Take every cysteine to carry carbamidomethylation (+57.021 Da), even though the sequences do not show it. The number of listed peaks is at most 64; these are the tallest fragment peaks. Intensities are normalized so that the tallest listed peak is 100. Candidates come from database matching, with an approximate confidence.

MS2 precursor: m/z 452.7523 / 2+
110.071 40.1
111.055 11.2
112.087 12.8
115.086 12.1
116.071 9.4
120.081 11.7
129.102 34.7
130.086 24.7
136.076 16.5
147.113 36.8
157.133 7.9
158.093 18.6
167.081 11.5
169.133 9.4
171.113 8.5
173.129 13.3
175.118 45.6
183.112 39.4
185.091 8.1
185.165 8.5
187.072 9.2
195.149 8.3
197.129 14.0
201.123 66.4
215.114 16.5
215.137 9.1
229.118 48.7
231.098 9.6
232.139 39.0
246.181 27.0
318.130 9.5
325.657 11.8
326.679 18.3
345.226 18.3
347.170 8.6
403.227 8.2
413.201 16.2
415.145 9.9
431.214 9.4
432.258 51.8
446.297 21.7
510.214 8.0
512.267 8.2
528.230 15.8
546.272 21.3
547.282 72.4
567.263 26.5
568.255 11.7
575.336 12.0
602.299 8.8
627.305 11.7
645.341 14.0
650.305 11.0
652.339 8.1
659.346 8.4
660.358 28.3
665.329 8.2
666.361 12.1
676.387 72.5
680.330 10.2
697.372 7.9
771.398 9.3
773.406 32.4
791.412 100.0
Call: LDTESLVK [very strong, 99%]
Modified residues: none; Calculated mass: 903.4913 Da; Mass error: -1.4 ppm; Share of listed intensity explained: 39%; Cleavages seen: 6 of 7; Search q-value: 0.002; Taxon: Mus musculus; Residues whose order the peaks leave open: S5-L6
Peaks accounted for:
110.071 40.1 <?>
111.055 11.2 <?>
112.087 12.8 <?>
115.086 12.1 <?>
116.071 9.4 <?>
120.081 11.7 <?>
129.102 34.7 <y1-H2O>
130.086 24.7 <y1-NH3>
136.076 16.5 <?>
147.113 36.8 <y1>
157.133 7.9 <?>
158.093 18.6 <?>
167.081 11.5 <?>
169.133 9.4 <?>
171.113 8.5 <?>
173.129 13.3 <?>
175.118 45.6 <?>
183.112 39.4 <?>
185.091 8.1 <?>
185.165 8.5 <?>
187.072 9.2 <?>
195.149 8.3 <?>
197.129 14.0 <?>
201.123 66.4 <a2>
215.114 16.5 <?>
215.137 9.1 <y4-NH3^2>
229.118 48.7 <b2>
231.098 9.6 <?>
232.139 39.0 <?>
246.181 27.0 <y2>
318.130 9.5 <internal TES>
325.657 11.8 <?>
326.679 18.3 <?>
345.226 18.3 <?>
347.170 8.6 <?>
403.227 8.2 <?>
413.201 16.2 <?>
415.145 9.9 <?>
431.214 9.4 <internal TESL>
432.258 51.8 <?>
446.297 21.7 <y4>
510.214 8.0 <?>
512.267 8.2 <?>
528.230 15.8 <b5-H2O>
546.272 21.3 <?>
547.282 72.4 <?>
567.263 26.5 <?>
568.255 11.7 <?>
575.336 12.0 <y5>
602.299 8.8 <?>
627.305 11.7 <?>
645.341 14.0 <?>
650.305 11.0 <?>
652.339 8.1 <?>
659.346 8.4 <?>
660.358 28.3 <?>
665.329 8.2 <?>
666.361 12.1 <?>
676.387 72.5 <y6>
680.330 10.2 <?>
697.372 7.9 <?>
771.398 9.3 <?>
773.406 32.4 <y7-H2O>
791.412 100.0 <y7>

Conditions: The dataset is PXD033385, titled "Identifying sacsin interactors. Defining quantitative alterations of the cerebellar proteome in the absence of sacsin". Organisms in this study: Homo sapiens and Mus musculus. Conditions of this sample: strain: C57BL/6; material: cerebellum; genotype: Sacs knockout; extract: whole tissue lysate (8 M urea); method: Orbitrap Exploris 480. The proteins had been digested by trypsin. Frag. method: HCD.